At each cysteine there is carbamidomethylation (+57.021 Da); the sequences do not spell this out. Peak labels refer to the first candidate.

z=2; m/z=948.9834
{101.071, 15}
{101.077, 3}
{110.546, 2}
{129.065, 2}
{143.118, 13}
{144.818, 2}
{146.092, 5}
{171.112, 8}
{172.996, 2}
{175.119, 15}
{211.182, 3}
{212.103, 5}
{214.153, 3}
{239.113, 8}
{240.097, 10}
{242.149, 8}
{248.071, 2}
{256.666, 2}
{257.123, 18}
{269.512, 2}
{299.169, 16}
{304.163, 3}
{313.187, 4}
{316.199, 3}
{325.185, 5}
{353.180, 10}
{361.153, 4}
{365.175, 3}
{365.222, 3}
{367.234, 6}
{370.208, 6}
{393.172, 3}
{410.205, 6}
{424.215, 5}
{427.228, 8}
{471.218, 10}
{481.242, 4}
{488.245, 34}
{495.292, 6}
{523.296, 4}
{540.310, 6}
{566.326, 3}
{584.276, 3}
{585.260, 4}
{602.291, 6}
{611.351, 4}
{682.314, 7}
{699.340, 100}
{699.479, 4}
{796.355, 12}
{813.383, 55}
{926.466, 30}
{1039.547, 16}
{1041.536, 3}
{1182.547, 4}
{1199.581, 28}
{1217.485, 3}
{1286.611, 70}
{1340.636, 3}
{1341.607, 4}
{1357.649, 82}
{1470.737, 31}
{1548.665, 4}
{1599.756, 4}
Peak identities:
  175.119 y1
  304.163 y2
  488.245 y4
  602.291 y5
  699.340 y6
  813.383 y7
  926.466 y8
  1039.547 y9
  1199.581 y10
  1286.611 y11
  1357.649 y12
  1470.737 y13
  171.112 b2
  299.169 b3
  427.228 b4
  540.310 b5
  611.351 b6
  471.218 y4-NH3
  584.276 y5-H2O
  585.260 y5-NH3
  682.314 y6-NH3
  796.355 y7-NH3
  1182.547 y10-NH3
  1340.636 y12-NH3
  410.205 b4-NH3
  143.118 a2
  212.103 internal NP
  214.153 internal LQ-CO
  242.149 internal LQ
  248.071 internal SC
  257.123 internal QQ
  313.187 internal QLA
  325.185 internal LNP
  361.153 internal SCL
  370.208 internal LQQ
  101.071 immonium Q
Putative IDs: {"GLQQLASCLLNPNPSER": "99%"}
PTMs: only the fixed ones
Chemical formula: C79H133N25O27S
Precursor mass error: -0.1 ppm
Explained intensity: 85%
Bond coverage: 14 of 16
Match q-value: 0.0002
Order taken from the database: G1-L2, P14-S15

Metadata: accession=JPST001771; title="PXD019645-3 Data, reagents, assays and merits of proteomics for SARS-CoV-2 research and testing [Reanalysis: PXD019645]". Digestion protease: trypsin. MS instrument: Orbitrap Fusion Lumos.